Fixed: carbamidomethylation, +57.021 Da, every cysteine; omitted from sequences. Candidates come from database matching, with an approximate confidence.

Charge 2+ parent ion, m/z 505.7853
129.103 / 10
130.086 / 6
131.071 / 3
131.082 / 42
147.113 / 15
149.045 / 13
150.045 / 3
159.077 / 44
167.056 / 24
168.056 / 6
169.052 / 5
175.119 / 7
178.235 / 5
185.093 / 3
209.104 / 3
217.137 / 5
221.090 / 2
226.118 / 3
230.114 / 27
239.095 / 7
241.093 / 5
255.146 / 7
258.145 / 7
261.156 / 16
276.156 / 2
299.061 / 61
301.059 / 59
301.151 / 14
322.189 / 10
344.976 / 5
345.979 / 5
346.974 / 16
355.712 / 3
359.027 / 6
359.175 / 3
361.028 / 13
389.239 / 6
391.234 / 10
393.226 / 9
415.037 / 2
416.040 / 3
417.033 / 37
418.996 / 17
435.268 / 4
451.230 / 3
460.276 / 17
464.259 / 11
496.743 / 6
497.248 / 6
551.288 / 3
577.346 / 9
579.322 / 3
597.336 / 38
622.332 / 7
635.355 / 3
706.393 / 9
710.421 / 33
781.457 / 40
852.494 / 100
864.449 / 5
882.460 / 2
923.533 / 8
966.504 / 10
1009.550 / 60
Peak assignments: 129.103 (y1-18), 130.086 (y1-17), 131.082 (a2), 147.113 (y1), 159.077 (b2), 209.104 (internal HA), 230.114 (b3), 258.145 (y2-18), 276.156 (y2), 301.151 (b4), 322.189 (internal ALH), 355.712 (y6^2+), 389.239 (y3), 391.234 (y7^2+), 393.226 (internal AALH), 435.268 (internal LHAL), 451.230 (internal HALE), 460.276 (y4), 551.288 (b6), 579.322 (y5-18), 597.336 (y5), 622.332 (b7), 710.421 (y6), 781.457 (y7), 852.494 (y8), 923.533 (y9)
Best hit: SAAALHALEK
Estimated probability: 99%
PTMs: none
Formula: C44H75N13O14
Bond coverage: 9 of 9
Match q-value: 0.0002
Protein match: Ribosomal RNA processing protein 1 homolog (LOC113502729, A0A7E5WHI2)
Residues: 388-397
Measured neutral mass: 1009.556 Da
Residues the ladder does not order: none

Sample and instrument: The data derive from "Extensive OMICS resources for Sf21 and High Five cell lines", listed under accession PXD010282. The study's record names Spodoptera frugiperda and Trichoplusia ni. The enzyme used for digestion was trypsin. Peaks come from MaxQuant's processed lists, in which most multiply charged fragments are given as 1+.